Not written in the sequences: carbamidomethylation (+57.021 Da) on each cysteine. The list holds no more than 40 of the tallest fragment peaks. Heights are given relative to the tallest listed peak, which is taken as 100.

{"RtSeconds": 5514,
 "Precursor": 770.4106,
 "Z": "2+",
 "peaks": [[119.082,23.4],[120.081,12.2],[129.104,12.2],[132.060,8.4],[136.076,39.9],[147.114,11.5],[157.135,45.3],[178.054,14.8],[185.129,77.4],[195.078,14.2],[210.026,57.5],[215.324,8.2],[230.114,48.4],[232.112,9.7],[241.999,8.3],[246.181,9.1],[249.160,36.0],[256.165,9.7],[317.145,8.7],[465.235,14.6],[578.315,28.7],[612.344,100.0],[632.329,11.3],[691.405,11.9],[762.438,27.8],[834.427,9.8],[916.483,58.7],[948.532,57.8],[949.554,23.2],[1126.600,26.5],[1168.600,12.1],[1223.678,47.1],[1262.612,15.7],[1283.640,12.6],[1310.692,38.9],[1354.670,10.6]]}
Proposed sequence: TQSPPLPLAEMEVK
Match probability: 90%
Modifications: none
Molecular formula: C68H114N16O22S
Order not fixed by the main ion series: T1-Q2, P5-L6, P7-E12
Marked peaks: [(129.104, "y1-H2O"), (147.114, "y1"), (230.114, "b2"), (246.181, "y2"), (317.145, "b3"), (612.344, "y11 2+"), (916.483, "y8"), (1126.600, "y10"), (1223.678, "y11"), (1310.692, "y12")]

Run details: The protease used was trypsin. Instrument for these spectra: Q Exactive.